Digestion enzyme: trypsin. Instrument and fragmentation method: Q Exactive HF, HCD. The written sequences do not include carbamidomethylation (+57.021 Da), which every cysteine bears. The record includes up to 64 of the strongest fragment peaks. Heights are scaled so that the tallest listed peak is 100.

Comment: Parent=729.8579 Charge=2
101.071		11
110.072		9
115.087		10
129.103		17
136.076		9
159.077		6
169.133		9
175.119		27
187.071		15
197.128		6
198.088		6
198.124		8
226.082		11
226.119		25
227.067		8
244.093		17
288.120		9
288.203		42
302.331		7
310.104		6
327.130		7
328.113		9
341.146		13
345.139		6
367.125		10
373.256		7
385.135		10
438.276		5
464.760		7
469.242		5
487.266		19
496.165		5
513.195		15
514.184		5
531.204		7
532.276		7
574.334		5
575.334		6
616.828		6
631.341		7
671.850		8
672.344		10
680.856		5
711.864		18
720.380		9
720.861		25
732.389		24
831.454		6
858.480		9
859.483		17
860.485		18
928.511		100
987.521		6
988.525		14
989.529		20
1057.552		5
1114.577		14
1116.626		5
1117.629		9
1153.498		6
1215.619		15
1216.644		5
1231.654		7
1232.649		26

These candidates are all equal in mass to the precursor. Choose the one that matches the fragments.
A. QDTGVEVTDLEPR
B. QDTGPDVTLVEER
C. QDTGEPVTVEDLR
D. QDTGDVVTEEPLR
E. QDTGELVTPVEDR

Choose C, QDTGEPVTVEDLR.

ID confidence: near certain, 99%
Peaks accounted for:
* 101.07 = a1
* 159.08 = int TG
* 169.13 = int PV-CO
* 175.12 = y1
* 187.07 = int GE
* 197.13 = int PV
* 226.08 = b2-H2O
* 227.07 = b2-NH3
* 244.09 = b2
* 288.12 = int TGE
* 288.20 = y2
* 327.13 = b3-H2O
* 328.11 = b3-NH3
* 345.14 = b3
* 385.14 = b4-NH3
* 464.76 = y8++
* 513.20 = b5-H2O
* 531.20 = b5
* 532.28 = y4
* 631.34 = y5
* 732.39 = y6
* 831.45 = y7
* 928.51 = y8
* 1057.55 = y9
* 1114.58 = y10
* 1153.50 = b11-H2O
* 1215.62 = y11